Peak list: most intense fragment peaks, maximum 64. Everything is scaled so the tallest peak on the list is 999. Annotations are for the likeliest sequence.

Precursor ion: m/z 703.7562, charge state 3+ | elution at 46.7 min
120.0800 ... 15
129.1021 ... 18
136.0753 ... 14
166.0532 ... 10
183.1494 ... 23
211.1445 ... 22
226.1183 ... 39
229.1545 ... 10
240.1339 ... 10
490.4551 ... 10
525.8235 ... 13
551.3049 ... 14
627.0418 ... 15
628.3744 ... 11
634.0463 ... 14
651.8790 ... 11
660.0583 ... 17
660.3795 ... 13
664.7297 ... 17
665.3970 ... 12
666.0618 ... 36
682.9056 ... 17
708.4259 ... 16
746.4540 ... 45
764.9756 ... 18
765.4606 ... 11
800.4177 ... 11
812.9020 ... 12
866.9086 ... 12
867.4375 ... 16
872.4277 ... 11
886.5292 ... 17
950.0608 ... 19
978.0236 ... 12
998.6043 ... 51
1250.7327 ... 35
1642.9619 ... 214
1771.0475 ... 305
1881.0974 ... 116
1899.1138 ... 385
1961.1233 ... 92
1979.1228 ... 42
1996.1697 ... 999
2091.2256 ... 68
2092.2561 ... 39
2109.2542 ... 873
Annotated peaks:
y6+	746.45
y11++	651.88
y12++ +I	708.43
y14+ +NI	1642.96
y15+ +K	1771.05
y16+ +Q	1899.11
y16++	950.06
y17+ +P	1996.17
y17+++	666.06
b2+ +LP	211.14
y16-H2O+	1881.10
a2+	183.15
prec+	2109.25
int. PQ	226.12
Imm-Y	136.08
Possible sequences:
1) LPQKNIIRLSAEPRYLVV (highly likely)
Precursor error: -0.1 ppm; Explained intensity: 83%; Backbone bonds with an ion: 7 of 17; Species: Homo sapiens; Residues whose order the peaks leave open: N5-I6, R8-E12, P13-V18

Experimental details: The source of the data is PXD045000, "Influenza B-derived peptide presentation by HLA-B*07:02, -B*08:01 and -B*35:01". The sample is from Homo sapiens. Recorded for this sample: strain: C1R.B*07:02; material: B-lymphoblastoid cells; genotype: transfected with HLA-B*07:02; treatment: uninfected; extract: HLA class I peptides immunopurified with W6/32 antibody; fraction: pool 7. Data were acquired on peptides that had not been treated with a protease. Analysis was carried out on Q Exactive.